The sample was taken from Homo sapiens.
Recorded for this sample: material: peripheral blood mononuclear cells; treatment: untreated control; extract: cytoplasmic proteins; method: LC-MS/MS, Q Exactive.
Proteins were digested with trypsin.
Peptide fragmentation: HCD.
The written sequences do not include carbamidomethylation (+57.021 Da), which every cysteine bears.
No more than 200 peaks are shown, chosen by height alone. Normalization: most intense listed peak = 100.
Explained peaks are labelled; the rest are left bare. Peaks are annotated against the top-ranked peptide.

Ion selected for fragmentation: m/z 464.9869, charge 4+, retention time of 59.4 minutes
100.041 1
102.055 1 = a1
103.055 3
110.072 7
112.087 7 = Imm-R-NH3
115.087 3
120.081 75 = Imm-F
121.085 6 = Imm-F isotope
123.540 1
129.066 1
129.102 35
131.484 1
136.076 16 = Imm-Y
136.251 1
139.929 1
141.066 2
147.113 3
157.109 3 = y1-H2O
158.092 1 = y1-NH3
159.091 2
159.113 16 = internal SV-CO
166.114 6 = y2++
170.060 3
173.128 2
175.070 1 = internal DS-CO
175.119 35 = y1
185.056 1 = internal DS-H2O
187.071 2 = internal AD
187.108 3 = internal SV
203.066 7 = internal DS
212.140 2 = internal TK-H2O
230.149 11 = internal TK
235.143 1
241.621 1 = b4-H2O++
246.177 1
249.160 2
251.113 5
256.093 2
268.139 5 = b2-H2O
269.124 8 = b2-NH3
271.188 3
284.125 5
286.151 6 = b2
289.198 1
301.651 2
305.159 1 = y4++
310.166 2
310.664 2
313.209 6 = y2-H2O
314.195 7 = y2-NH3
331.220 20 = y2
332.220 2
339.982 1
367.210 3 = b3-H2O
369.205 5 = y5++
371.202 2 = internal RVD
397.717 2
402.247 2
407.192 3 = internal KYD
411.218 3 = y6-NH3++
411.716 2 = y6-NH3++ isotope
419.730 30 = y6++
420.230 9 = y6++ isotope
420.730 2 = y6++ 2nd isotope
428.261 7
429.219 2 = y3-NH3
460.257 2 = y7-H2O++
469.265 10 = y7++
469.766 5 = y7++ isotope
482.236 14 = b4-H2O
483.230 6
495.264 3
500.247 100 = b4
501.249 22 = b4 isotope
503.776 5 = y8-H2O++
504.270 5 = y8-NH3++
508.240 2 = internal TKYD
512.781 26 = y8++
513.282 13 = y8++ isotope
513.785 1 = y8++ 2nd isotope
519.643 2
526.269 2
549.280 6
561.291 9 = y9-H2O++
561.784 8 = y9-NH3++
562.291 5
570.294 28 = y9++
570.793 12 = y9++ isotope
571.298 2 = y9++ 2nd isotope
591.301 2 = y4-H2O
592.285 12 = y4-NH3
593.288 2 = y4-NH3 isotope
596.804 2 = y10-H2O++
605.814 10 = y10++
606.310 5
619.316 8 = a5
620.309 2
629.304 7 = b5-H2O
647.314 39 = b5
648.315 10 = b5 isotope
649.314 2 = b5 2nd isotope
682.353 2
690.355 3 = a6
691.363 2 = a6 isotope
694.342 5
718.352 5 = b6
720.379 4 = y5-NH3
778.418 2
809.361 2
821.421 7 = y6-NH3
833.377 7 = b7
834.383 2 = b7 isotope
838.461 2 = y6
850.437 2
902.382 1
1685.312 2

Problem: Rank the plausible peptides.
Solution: ERVDFADSVTKYDRR (confidence 99%)

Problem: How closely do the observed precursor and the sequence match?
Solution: The calculated m/z comes out at 464.9867, for an error of +0.4 ppm.

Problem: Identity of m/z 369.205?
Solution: Identity of m/z 369.205: y5++ - the last 5 residues (KYDRR), charge 2+.